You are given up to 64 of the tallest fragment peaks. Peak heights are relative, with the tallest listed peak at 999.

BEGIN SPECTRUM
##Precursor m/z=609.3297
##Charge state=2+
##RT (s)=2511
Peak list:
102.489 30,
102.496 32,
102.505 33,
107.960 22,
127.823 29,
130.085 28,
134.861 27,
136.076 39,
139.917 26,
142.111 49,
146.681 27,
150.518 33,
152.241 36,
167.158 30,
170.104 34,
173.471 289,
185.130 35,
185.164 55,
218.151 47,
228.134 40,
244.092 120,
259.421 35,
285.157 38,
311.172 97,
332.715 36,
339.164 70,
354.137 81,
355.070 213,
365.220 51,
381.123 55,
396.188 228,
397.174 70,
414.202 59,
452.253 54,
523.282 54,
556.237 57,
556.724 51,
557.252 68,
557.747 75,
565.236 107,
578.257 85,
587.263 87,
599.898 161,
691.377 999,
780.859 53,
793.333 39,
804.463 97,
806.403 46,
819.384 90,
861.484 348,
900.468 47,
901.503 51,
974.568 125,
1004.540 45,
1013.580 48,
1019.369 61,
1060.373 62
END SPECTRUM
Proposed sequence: ENLGLPAAASFK
Confidence in the match: secure
Alternatives: none found
Molecular formula: C55H88N14O17
Intensity explained: 49%
Bond coverage: 6 of 11
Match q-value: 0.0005
Protein: IMPcyclohydrolase/phosphoribosylaminoimidazoleca rboxamideformyltransferase (ade10, B6K7H0)
Residues: 248-259
Species: Schizosaccharomyces japonicus
Ion assignments:
y1-NH3	130.085
int. NL	228.134
b2	244.092
int. NLG	285.157
int. PAAA	311.172
b3-H2O	339.164
b4-H2O	396.188
b4-NH3	397.174
b4	414.202
y4	452.253
y5	523.282
y7	691.377
y8	804.463
y9	861.484
y10	974.568

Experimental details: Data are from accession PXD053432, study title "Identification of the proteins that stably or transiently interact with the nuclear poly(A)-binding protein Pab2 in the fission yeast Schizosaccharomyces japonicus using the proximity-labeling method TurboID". Species: Schizosaccharomyces japonicus. Recorded for this sample: material: vegetative cells; genotype: parental strain (untagged); treatment: no bait (parental control); extract: streptavidin enrichment of biotinylated proteins. enzyme=trypsin. Fragmentation was carried out by HCD, with Orbitrap Fusion as the instrument.